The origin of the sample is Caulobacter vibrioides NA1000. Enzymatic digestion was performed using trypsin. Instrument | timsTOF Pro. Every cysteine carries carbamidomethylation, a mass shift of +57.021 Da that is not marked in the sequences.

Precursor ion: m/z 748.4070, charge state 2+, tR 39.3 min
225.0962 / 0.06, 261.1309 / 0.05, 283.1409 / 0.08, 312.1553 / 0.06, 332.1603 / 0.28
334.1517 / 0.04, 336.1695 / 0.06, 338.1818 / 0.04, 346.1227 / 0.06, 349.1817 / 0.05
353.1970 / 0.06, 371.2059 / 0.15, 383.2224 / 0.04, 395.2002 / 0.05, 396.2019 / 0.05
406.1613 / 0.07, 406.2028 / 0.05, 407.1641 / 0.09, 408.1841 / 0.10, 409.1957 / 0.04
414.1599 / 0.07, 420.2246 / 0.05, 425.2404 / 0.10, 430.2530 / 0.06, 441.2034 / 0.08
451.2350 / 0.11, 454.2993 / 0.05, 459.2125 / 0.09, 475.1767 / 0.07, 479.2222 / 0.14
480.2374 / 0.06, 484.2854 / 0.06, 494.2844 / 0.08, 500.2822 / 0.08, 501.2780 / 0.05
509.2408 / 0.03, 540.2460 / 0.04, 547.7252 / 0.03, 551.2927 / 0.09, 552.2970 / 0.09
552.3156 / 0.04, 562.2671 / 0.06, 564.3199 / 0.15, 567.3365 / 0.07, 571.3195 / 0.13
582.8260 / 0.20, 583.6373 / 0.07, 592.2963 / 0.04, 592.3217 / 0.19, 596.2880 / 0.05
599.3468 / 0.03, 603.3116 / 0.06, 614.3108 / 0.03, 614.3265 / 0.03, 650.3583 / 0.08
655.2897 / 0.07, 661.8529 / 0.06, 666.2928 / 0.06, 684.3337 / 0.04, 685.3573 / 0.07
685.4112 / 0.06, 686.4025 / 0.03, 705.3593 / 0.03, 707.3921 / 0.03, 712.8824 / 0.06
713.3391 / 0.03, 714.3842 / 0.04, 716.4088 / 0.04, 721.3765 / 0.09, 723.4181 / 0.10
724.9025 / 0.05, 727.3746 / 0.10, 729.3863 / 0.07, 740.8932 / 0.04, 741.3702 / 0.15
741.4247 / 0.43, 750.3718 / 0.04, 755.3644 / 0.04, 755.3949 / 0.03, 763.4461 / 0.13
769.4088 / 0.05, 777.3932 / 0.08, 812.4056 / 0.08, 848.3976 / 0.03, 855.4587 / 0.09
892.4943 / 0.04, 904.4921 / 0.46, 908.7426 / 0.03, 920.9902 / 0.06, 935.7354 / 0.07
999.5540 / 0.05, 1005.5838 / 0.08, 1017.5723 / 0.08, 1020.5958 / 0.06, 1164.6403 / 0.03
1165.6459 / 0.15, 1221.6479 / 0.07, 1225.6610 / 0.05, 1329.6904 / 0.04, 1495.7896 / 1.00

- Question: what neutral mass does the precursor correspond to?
  1494.799 Da, found by subtracting 1.00728 from the m/z and multiplying the difference by 2.

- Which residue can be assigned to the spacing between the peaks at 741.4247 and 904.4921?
  Taking the difference yields 163.0674, in agreement with tyrosine (Y), residue mass 163.0633.

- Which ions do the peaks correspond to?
  371.2059 (y3 +SHK); 484.2854 (y4 +L); 571.3195 (y5 +S); 741.4247 (y7 +GL); 904.4921 (y8 +Y); 1017.5723 (y9 +I); 1164.6403 (y10 +F); 582.8260 (y10++); 712.8824 (y12++ +PY); 332.1603 (b3 +APY); 479.2222 (b4 +F); 592.3217 (b5 +I); 755.3644 (b6 +Y); 812.4056 (b7 +G); 353.1970 (y3-H2O); 723.4181 (y7-H2O); 999.5540 (y9-H2O); 500.2822 (y9-H2O++); 451.2350 (a4); 564.3199 (a5); 1495.7896 (prec); 338.1818 (internal LSH); 684.3337 (internal PYFIY)

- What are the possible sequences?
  {"APYFIYGLSLSHK": 0.90}